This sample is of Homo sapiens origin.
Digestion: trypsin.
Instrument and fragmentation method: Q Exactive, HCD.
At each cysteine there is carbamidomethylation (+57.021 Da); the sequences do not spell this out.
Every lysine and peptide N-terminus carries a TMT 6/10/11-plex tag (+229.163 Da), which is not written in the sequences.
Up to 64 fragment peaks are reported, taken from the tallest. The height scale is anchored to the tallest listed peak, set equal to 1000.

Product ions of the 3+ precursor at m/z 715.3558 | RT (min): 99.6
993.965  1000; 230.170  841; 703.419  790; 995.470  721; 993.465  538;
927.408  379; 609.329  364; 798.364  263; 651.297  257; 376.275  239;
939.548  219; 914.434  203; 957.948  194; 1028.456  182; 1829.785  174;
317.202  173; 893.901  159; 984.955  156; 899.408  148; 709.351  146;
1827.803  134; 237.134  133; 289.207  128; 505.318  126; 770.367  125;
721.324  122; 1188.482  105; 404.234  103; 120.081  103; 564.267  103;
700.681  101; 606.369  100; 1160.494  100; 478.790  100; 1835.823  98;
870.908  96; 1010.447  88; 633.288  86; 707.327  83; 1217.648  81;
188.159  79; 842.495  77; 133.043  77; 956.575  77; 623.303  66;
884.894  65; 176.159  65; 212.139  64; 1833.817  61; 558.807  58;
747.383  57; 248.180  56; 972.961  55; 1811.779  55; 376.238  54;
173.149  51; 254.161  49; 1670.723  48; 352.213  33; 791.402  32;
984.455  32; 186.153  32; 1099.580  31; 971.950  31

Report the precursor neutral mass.
Result 2143.046 Da; calc: (m/z − 1.00728) × 3.

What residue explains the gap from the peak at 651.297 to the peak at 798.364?
The spacing comes out at 147.067. That corresponds to phenylalanine (F), residue mass 147.068.

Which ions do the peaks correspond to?
- Imm-F, 120.081
- Imm-C(cam), 133.043
- whole tag, 230.170
- internal PR, 254.161
- a1, 289.207
- b1, 317.202
- y4++, 352.213
- a2, 376.238
- y1, 376.275
- b2, 404.234
- y6++, 478.790
- y2, 505.318
- y7++, 558.807
- b3, 564.267
- y3, 606.369
- y8++, 609.329
- a4, 623.303
- b4-H2O, 633.288
- b4, 651.297
- y4, 703.419
- precursor-H2O+++, 709.351
- b10++, 721.324
- y10++, 747.383
- a5, 770.367
- b5, 798.364
- y5-NH3, 842.495
- y12++, 870.908
- b13++, 884.894
- a6, 899.408
- y13++, 914.434
- b6, 927.408
- y6-NH3, 939.548
- y6, 956.575
- b7-H2O, 1010.447
- b7, 1028.456
- y7-NH3, 1099.580
- a8, 1160.494
- b8, 1188.482
- y8, 1217.648

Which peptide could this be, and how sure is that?
SSCSFETCPRPTEK - 0.99

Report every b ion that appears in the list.
b1, b2, b3, b4, b5, b6, b7, b8, b10 and b13.